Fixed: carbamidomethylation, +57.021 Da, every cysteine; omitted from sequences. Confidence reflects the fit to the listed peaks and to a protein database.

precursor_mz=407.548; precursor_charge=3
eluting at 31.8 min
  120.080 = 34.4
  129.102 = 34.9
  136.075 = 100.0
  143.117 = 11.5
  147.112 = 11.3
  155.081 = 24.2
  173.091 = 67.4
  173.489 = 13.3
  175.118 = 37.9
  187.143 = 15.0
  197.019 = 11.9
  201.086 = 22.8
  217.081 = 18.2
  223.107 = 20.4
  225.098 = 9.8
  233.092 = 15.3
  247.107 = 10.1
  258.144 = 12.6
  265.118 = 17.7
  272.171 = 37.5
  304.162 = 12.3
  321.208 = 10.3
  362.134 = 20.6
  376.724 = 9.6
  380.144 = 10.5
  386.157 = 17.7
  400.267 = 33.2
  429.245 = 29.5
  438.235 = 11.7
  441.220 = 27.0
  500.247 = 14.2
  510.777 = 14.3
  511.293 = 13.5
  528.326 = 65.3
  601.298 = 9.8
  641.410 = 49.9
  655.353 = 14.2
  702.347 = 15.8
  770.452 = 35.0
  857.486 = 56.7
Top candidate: AEYSEIQKPR
Reliability: near certain, 99%
Mods: none
Elemental formula: C53H85N15O18
Monoisotopic mass: 1219.6197 Da
Explained intensity: 63%
Cleavages seen: 8 of 9
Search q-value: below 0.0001
Protein match: CMRF35-like molecule 8 (Cd300a, Q6SJQ0)
Residues: 301-310
Species: Mus musculus
Neutral mass: 1219.622 Da
Stretches of unproven order: A1-E2
Ions assigned:
m/z 136.075: immonium Y
m/z 173.091: a2
m/z 528.326: y4
m/z 857.486: y7
m/z 641.410: y5
m/z 175.118: y1
m/z 272.171: y2
m/z 770.452: y6
m/z 400.267: y3
m/z 429.245: y7++
m/z 201.086: b2
m/z 362.134: int(EYS-H2O)
m/z 217.081: int(SE)
m/z 510.777: y8++
m/z 511.293: y4-NH3
m/z 380.144: int(EYS)
m/z 321.208: y5++
m/z 376.724: y6-H2O++

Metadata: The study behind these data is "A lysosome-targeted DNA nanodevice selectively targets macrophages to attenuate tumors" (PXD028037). Organism(s): Mus musculus. Protein digestion was performed with trypsin. Spectra from Orbitrap Fusion Lumos, fragmentation method HCD.